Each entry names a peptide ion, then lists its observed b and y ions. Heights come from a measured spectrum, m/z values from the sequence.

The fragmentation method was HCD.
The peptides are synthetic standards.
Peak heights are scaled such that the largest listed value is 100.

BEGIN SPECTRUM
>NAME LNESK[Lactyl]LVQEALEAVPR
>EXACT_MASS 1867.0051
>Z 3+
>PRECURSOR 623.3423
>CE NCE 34
175.119[100] [y1]
272.172[63] [y2]
442.277[85] [y4]
571.320[93] [y5]
644.325[31] [b5]
684.404[59] [y6]
755.441[30] [y7]
884.484[36] [y8]
END SPECTRUM

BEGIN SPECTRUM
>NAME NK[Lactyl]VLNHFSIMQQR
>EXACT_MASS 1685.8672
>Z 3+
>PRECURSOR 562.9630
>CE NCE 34
175.119[34] [y1]
303.178[7] [y2]
315.166[52] [b2]
389.714[4] [b6++]
414.235[14] [b3]
431.236[17] [y3]
523.764[32] [y8++]
527.319[3] [b4]
562.277[26] [y4]
563.306[65] [b9++]
580.785[14] [y9++]
628.826[8] [b10++]
637.327[16] [y10++]
641.362[2] [b5]
675.361[28] [y5]
686.861[24] [y11++]
762.393[100] [y6]
778.421[8] [b6]
786.919[3] [y12++]
909.461[89] [y7]
1046.520[15] [y8]
1160.563[11] [y9]
END SPECTRUM

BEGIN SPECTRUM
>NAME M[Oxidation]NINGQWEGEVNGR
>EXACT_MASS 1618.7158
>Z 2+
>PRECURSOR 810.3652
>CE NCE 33
175.119[53] [y1]
232.140[61] [y2]
262.086[100] [b2]
346.183[17] [y3]
375.170[75] [b3]
445.252[15] [y4]
631.316[51] [y6]
760.358[24] [y7]
946.438[33] [y8]
1074.496[11] [y9]
1131.518[38] [y10]
END SPECTRUM

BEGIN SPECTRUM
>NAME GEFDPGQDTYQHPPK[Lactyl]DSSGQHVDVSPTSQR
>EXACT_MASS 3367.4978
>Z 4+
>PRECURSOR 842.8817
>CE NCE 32
175.119[19] [y1]
187.071[100] [b2]
334.140[20] [b3]
449.167[31] [b4]
546.219[6] [b5]
563.286[26] [y10++]
588.310[6] [y5]
603.241[1] [b6]
655.826[13] [y12++]
665.324[16] [y18+++]
675.342[33] [y6]
742.858[7] [y14++]
753.696[5] [y20+++]
774.410[23] [y7]
794.340[3] [b21+++]
800.372[8] [y15++]
808.051[7] [y21+++]
841.733[16] [y22+++]
885.392[4] [b15++]
889.437[52] [y8]
900.430[12] [y16++]
941.769[21] [y25+++]
948.956[6] [y17++]
960.090[3] [b26+++]
974.120[85] [y26+++]
988.506[27] [y9]
997.482[68] [y18++]
1125.565[7] [y10]
1211.573[4] [y21++]
1253.623[2] [y11]
1262.097[16] [y22++]
1397.677[2] [y13]
END SPECTRUM